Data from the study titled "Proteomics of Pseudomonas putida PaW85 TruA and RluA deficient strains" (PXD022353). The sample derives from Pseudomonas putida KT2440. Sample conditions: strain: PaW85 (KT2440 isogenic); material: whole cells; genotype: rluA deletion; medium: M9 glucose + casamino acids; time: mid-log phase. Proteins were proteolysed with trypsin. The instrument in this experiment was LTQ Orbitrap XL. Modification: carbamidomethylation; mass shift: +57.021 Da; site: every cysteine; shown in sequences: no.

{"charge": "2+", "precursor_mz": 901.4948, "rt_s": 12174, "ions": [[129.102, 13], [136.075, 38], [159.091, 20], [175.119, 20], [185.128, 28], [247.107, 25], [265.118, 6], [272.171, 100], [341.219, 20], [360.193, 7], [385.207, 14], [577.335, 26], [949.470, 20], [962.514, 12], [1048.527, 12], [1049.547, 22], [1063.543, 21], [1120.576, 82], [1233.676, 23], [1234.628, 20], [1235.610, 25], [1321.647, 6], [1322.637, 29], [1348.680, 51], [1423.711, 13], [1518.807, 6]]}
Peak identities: y1 175.119, y9 962.514, y10 1063.543, y11 1120.576, y12 1233.676, y13 1348.680, y15 1518.807, b2 185.128, b4 341.219, internal VGID 385.207
ID: LAVGIDLGTTNSMVAALR
Estimated confidence: very strong
Modifications: none; Chemical formula: C77H136N22O25S; Monoisotopic mass: 1800.9768 Da; Precursor error: -1.0 ppm; Bond coverage: 9 of 17; From protein: Chaperone protein HscA homolog (hscA, Q88PK4); Residues: 20-37; Precursor neutral mass: 1800.975 Da